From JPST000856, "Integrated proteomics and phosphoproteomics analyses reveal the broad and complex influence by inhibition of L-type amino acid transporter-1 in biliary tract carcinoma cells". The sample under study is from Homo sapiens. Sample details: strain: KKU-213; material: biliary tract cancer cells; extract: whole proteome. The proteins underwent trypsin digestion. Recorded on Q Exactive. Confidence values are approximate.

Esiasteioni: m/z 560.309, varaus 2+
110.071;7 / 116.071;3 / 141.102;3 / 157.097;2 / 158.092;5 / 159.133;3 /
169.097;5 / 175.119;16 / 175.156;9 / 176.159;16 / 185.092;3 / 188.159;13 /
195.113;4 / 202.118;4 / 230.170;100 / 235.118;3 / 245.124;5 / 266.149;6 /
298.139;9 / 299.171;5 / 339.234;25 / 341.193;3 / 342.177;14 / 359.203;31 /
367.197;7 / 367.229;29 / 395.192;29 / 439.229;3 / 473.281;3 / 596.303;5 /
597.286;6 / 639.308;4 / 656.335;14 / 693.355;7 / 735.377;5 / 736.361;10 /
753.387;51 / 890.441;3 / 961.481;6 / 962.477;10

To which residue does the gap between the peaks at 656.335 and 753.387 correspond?
With a residue mass of 97.053, proline (P) matches the gap of 97.052.

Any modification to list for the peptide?
Yes, a TMT 6/10/11-plex tag on the N-terminus.

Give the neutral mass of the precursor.
Using (m/z − 1.00728) × 2, the mass is 1118.603 Da.

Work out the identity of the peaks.
cleaved tag 230.170
y7 753.387
y3 359.203
b1 367.229
internal PPAE 395.192
a1 339.234
y1 175.119
y6 656.335
y3-17 342.177
y7-17 736.361
internal PAE 298.139
imm. H 110.071
internal PPA 266.149
y2-17 245.124
y7-18 735.377
y1-17 158.092
internal PA 169.097
y6-17 639.308
internal PP 195.113
y3-18 341.193
internal PS 185.092
internal PA-28 141.102
internal PS-28 157.097

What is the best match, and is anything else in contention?
[+229.1629]-HPPAEPSR (confident, 99%)

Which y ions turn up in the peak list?
y1, y3, y6 and y7.

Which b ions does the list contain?
b1.